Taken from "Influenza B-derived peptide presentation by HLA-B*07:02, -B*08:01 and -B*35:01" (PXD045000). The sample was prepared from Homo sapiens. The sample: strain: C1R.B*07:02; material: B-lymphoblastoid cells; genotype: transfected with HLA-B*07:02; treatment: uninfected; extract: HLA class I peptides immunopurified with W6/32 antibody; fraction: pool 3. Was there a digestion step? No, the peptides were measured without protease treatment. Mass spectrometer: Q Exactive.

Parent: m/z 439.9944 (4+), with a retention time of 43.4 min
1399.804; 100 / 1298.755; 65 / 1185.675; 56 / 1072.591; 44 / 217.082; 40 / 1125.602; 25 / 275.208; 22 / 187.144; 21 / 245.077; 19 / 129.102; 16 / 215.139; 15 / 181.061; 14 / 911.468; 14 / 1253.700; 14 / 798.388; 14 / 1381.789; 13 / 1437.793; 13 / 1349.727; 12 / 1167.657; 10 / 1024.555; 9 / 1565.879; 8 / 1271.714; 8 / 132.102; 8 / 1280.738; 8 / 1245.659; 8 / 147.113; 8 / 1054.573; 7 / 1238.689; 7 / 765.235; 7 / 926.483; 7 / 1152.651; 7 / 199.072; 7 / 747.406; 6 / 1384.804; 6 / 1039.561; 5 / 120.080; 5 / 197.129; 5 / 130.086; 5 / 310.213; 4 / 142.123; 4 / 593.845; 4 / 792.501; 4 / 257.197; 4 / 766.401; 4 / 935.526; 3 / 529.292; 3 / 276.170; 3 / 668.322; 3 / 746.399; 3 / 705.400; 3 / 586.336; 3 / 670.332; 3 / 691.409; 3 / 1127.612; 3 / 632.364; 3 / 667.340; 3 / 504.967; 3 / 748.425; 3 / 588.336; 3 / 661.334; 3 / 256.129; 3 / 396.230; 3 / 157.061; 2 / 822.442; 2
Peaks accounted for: 147.113 [y1 +K], 275.208 [y2 +K], 1072.591 [y8], 1185.675 [y9 +L], 1298.755 [y10 +L], 1399.804 [y11 +T], 504.967 [y12^3 +L], 245.077 [b2 +DE], 822.442 [b7], 935.526 [b8 +L], 129.102 [y1-18], 130.086 [y1-17], 257.197 [y2-18], 1054.573 [y8-18], 1167.657 [y9-18], 1280.738 [y10-18], 1381.789 [y11-18], 1349.727 [b11-18], 217.082 [a2], 187.144 [internal-LT-28], 197.129 [internal-LT-18], 215.139 [internal-LT], 120.080 [immonium F]
Top hit: DELTLLHLREFDKK
Conf.: 0.99
Mods: none
Molecular formula: C79H129N21O24
Explained intensity: 65%
Backbone bonds with an ion: 9 of 13
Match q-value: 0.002
Protein match: Heat shock protein 75 kDa, mitochondrial (TRAP1, Q12931)
Protein positions: 532-545
Species: Homo sapiens
Order not fixed by the main ion series: D1-E2, R9-D12